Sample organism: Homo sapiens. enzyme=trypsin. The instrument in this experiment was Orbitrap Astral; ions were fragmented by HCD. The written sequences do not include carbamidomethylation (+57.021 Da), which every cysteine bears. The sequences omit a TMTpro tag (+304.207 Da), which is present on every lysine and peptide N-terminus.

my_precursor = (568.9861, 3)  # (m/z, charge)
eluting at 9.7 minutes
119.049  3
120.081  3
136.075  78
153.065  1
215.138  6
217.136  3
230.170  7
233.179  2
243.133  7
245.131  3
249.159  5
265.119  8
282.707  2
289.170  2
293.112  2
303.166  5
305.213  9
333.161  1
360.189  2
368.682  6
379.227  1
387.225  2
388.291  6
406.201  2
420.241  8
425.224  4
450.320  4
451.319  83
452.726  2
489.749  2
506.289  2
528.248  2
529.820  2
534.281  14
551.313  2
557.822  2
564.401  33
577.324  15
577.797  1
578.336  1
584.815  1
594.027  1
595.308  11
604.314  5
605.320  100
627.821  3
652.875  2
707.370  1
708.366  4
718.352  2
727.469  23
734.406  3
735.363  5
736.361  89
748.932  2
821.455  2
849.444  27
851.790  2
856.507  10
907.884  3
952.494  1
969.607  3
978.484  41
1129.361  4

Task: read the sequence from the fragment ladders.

From precursor m/z 568.9861 and charge 3+, the neutral mass comes to 1703.936 Da.

y ions read from the C-terminal end; the starting point is water plus a proton (19.018):
y1 451.319: +432.301 = K(+304.21)
y2 564.401: +113.082 = L/I
y3 727.469: +163.068 = Y
y4 856.507: +129.038 = E
y5 969.607: +113.100 = L/I
MH+ exceeds the last y ion by 735.34, corresponding to an unresolved gap

b ladder, starting at 1.007 for a proton, read from the N-terminus:
b1 420.241: +419.234 = D with the terminal +304.21
b2 534.281: +114.040 = N
b3 605.320: +71.039 = A
b4 736.361: +131.041 = M
b5 849.444: +113.083 = L/I
b6 978.484: +129.040 = E
Subtracting water and the last b ion from MH+: 708.45 = an unresolved gap

The peptide that matches is DNAMLEYLK, with a calculated mass of 1703.941 Da. These steps cannot tell L from I.

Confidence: firm
Fragment matches:
136.075: imm. Y
215.138: int(LE-28)
217.136: int(ML-28)
243.133: int(LE)
245.131: int(ML)
265.119: int(EY-28)
282.707: y2(2+)
293.112: int(EY)
305.213: whole tag
420.241: b1
451.319: y1
506.289: a2
534.281: b2
564.401: y2
577.324: a3
605.320: b3
708.366: a4
718.352: b4-18
727.469: y3
736.361: b4
821.455: a5
849.444: b5
856.507: y4
969.607: y5
978.484: b6